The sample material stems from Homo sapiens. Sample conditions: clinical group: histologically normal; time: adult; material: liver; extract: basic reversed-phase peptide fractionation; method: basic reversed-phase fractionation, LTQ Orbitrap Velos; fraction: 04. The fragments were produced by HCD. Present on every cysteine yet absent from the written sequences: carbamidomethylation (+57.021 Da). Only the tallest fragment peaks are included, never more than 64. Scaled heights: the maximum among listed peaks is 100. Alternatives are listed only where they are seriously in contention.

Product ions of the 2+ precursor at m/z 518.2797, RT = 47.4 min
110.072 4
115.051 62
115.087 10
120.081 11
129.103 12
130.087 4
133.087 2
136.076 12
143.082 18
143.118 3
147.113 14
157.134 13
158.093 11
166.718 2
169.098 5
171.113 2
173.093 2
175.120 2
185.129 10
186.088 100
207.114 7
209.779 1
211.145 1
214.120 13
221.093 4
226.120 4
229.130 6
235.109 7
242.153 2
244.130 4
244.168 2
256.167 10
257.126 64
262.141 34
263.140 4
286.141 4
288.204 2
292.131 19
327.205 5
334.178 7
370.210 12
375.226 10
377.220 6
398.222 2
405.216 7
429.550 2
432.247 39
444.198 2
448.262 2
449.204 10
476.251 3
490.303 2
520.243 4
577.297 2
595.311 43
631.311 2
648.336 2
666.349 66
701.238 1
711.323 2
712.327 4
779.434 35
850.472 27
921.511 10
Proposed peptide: [Carbamyl]-AAAIAYGLDK [50%]; alternatively [Carbamyl]-AAALAYGLDK [50%]
Precursor neutral mass: 1034.545 Da
Peak assignments (best match): 147.113: y1 | 262.141: y2 | 375.226: y3 | 432.247: y4 | 595.311: y5 | 666.349: y6 | 779.434: y7 | 850.472: y8 | 921.511: y9 | 115.051: b1 | 186.088: b2 | 257.126: b3 | 370.210: b4 | 129.103: y1-H2O | 130.087: y1-NH3 | 244.130: y2-H2O | 577.297: y5-H2O | 648.336: y6-H2O | 158.093: a2 | 229.130: a3 | 115.087: internal AA-CO | 143.082: internal AA | 143.118: internal GL-CO | 157.134: internal AI-CO | 171.113: internal GL | 185.129: internal AI | 207.114: internal AY-CO | 221.093: internal YG | 235.109: internal AY | 256.167: internal AAI | 286.141: internal GLD | 292.131: internal AYG | 327.205: internal AAIA | 334.178: internal YGL | 405.216: internal IAYG | 449.204: internal YGLD | 136.076: imm. Y